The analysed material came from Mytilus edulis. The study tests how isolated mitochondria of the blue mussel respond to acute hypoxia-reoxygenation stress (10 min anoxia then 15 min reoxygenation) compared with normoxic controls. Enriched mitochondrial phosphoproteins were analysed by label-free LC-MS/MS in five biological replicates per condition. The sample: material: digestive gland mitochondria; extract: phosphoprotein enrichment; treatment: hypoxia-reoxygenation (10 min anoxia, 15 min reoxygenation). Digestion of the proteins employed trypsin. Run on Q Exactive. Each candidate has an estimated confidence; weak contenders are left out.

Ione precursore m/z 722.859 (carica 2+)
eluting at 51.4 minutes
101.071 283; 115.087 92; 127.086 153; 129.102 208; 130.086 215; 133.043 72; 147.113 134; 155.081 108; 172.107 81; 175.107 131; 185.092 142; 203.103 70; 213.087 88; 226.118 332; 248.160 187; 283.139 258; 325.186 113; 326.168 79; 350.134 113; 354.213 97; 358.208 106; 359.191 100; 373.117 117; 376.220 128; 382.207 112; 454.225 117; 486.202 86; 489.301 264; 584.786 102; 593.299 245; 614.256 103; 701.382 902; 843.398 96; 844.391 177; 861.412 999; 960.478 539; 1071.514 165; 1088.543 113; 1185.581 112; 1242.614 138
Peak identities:
147.113 y1 +K
248.160 y2 +T
376.220 y3 +Q
489.301 y4 +L
701.382 y6 +PD
861.412 y7 +C[Carbamidomethyl]
960.478 y8 +V
1088.543 y9 +Q
1185.581 y10 +P
593.299 y10++
1242.614 y11 +G
203.103 b2 +TT
129.102 y1-H2O
130.086 y1-NH3
358.208 y3-H2O
359.191 y3-NH3
843.398 y7-H2O
844.391 y7-NH3
1071.514 y9-NH3
584.786 y10-NH3++
185.092 b2-H2O
175.107 a2
127.086 int(GP-CO)
155.081 int(GP)
213.087 int(PD)
226.118 int(PQ)
283.139 int(GPQ)
325.186 int(PQV)
326.168 int(PDL)
373.117 int(C[Carbamidomethyl]PD)
382.207 int(GPQV)
454.225 int(PDLQ)
486.202 int(C[Carbamidomethyl]PDL)
101.071 immonium Q
133.043 immonium C(cam)
Peptide: TTGPQVC[Carbamidomethyl]PDLQTK
Conf.: high, 99%
Formula: C60H101N17O22S
Share of listed intensity explained: 94%
Bonds covered: 10 of 12
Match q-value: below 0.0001
Organism: Mytilus edulis
Residues the ladder does not order: P8-D9